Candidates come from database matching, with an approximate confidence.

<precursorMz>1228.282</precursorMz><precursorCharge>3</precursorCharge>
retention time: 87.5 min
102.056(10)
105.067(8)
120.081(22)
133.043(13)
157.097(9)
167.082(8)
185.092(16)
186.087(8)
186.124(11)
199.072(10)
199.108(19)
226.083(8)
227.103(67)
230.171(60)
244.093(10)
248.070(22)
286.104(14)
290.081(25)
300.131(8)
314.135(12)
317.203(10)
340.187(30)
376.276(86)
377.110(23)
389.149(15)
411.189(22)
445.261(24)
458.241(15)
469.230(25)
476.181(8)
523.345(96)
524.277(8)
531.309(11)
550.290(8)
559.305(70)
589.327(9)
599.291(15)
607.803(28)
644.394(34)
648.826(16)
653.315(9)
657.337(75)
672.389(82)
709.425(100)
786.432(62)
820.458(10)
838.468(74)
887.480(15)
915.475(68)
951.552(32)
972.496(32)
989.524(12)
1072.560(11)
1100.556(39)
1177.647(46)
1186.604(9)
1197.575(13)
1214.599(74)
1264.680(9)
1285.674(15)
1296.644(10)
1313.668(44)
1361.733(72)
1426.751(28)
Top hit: [TMT6plex]-SQNINEGQNVLFSC[Carbamidomethyl]EVSGEPSPEIEWFK[TMT6plex]
Match confidence: confident
Other candidates: none found
Molecular formula: C157[13C]8H250N38[15N]2O53S | Calculated monoisotopic mass: 3681.8027 Da | Bonds covered: 19 of 27 | Measured neutral mass: 3681.824 Da
Peak labels:
102.056 immonium E
120.081 immonium F
133.043 immonium C(cam)
157.097 internal PS-28
167.082 internal PS-18
185.092 internal PS
186.087 internal GQ
199.108 internal EP-28
226.083 internal NE-18
227.103 internal EP
230.171 cleaved tag
244.093 internal NE
248.070 internal SC[Carbamidomethyl]
290.081 internal C[Carbamidomethyl]E
300.131 internal GQN
314.135 internal EPS
317.203 b1
340.187 internal PEI
376.276 y1
377.110 internal SC[Carbamidomethyl]E
389.149 internal C[Carbamidomethyl]EV
411.189 internal EPSP
445.261 b2
469.230 internal PEIE
476.181 internal SC[Carbamidomethyl]EV
523.345 y2
531.309 a3
559.305 b3
589.327 y7^2
644.394 a4
653.315 internal PSPEIE
672.389 b4
709.425 y3
786.432 b5
820.458 y4-18
838.468 y4
887.480 a6
915.475 b6
951.552 y5
972.496 b7
1072.560 a8
1100.556 b8
1177.647 y7
1186.604 a9
1197.575 b9-17
1214.599 b9
1264.680 y8
1285.674 a10
1296.644 b10-17
1313.668 b10
1361.733 y9
1426.751 b11

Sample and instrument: Species sampled: Mus musculus. Recorded for this sample: material: skeletal muscle. The protease here was trypsin. For these measurements the instrument was Q Exactive HF.